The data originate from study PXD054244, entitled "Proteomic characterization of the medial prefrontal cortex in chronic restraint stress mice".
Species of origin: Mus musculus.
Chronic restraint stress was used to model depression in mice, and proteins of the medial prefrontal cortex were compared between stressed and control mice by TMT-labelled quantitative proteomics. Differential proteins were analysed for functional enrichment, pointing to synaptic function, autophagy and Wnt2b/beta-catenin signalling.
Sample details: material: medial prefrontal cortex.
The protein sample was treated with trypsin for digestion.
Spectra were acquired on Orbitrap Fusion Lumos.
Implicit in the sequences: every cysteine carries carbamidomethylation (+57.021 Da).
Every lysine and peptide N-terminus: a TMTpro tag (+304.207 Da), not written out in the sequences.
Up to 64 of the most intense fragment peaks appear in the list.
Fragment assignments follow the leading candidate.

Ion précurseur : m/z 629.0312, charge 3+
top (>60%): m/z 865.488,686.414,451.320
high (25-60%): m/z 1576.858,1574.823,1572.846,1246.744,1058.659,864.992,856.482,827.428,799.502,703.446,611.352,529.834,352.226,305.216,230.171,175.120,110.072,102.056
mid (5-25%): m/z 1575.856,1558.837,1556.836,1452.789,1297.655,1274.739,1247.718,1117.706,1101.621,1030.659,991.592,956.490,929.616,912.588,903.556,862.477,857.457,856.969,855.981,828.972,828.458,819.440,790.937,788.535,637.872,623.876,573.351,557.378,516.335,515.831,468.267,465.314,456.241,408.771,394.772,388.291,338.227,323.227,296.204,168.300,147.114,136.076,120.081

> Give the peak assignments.
451.320 = y1+ | 611.352 = y2+ | 827.428 = y4+ | 703.446 = b3+ | 352.226 = b3++ | 408.771 = b4++ | 929.616 = b5+ | 465.314 = b5++ | 1058.659 = b6+ | 529.834 = b6++ | 573.351 = b7++ | 1274.739 = b8+ | 637.872 = b8++ | 557.378 = b2-NH3+ | 686.414 = b3-NH3+ | 799.502 = b4-NH3+ | 912.588 = b5-NH3+ | 1030.659 = a6+ | 1246.744 = a8+ | 102.056 = E immonium | 305.216 = whole tag

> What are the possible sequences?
{"RIEILESECK": "99%"}

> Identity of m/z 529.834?
The peak at m/z 529.834 belongs to b6++, i.e. the first 6 residues (RIEILE), charge 2+.

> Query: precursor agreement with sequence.
The calculated value is m/z 629.0285, and the resulting error is +4.3 ppm.

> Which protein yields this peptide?
Protein Hook homolog 1 (Hook1, Q8BIL5), residues 644 to 653.

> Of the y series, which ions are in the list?
y1, y2 and y4.